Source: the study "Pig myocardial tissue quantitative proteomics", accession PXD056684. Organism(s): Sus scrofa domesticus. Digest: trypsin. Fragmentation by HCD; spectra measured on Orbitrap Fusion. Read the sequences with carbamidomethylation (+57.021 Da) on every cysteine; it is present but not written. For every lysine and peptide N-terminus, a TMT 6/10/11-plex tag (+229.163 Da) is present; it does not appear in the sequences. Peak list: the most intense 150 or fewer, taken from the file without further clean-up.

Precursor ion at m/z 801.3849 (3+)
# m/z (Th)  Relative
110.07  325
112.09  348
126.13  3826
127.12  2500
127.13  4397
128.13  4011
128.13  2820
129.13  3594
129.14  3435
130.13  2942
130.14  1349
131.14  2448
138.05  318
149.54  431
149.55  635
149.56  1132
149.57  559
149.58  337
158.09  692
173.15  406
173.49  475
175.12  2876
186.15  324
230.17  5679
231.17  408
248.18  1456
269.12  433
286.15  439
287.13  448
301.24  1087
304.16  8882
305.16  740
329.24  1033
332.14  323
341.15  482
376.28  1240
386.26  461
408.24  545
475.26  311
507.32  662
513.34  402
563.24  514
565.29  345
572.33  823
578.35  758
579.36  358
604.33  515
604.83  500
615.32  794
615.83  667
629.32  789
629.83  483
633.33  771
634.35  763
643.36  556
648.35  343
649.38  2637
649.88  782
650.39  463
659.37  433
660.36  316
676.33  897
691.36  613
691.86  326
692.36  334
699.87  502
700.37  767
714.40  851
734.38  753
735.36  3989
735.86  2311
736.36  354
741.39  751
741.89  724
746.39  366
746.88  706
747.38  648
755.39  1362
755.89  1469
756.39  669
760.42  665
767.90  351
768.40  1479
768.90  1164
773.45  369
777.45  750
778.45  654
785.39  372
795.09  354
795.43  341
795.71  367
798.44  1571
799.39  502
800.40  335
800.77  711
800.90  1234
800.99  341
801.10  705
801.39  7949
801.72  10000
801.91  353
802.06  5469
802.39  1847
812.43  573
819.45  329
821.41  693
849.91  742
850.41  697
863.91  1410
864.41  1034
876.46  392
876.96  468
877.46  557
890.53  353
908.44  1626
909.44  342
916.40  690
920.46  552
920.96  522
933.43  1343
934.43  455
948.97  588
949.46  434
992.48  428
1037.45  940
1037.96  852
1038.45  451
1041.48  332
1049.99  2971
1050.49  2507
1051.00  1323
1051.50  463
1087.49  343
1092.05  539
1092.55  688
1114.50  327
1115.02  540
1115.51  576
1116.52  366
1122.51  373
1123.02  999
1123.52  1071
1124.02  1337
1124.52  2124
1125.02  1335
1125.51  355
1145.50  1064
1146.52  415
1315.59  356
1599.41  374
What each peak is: 175.12 [y1] | 304.16 [y2] | 563.24 [y5] | 676.33 [y6] | 933.43 [y8] | 1145.50 [y10] | 1037.45 [y18 2+] | 329.24 [b1] | 386.26 [b2] | 659.37 [b4] | 408.24 [b5 2+] | 565.29 [b8 2+] | 629.32 [b9 2+] | 735.36 [b11 2+] | 799.39 [b12 2+] | 863.91 [b13 2+] | 920.46 [b14 2+] | 992.48 [b16 2+] | 1049.99 [b17 2+] | 158.09 [y1-NH3] | 286.15 [y2-H2O] | 287.13 [y2-NH3] | 916.40 [y8-NH3] | 798.44 [b5-NH3] | 1041.48 [b17-NH3 2+] | 301.24 [a1] | 795.71 [precursor-NH3 3+] | 341.15 [internal QPD] | 112.09 [R-NH3 immonium] | 230.17 [cleaved tag] | 126.13 [reporter ion] | 127.12 [reporter ion] | 127.13 [reporter ion] | 128.13 [reporter ion] | 128.13 [reporter ion] | 129.13 [reporter ion] | 129.14 [reporter ion] | 130.13 [reporter ion] | 130.14 [reporter ion] | 131.14 [reporter ion] | 231.17 [cleaved tag M+1] | 305.16 [y2 M+1] | 629.83 [b9 2+ M+1] | 735.86 [b11 2+ M+1] | 736.36 [b11 2+ M+2] | 864.41 [b13 2+ M+1] | 920.96 [b14 2+ M+1] | 934.43 [y8 M+1] | 1037.96 [y18 2+ M+1] | 1038.45 [y18 2+ M+2] | 1050.49 [b17 2+ M+1] | 1051.00 [b17 2+ M+2] | 1051.50 [b17 2+ M+3] | 1146.52 [y10 M+1]
Putative peptide: VGWSRPGCQPDQELGSDER
Chance of being right: 99%
Runners-up: none in contention
Modified residues: only the fixed ones
Monoisotopic mass: 2401.1284 Da
Error: +1.9 ppm
Cleavages seen: 13 of 18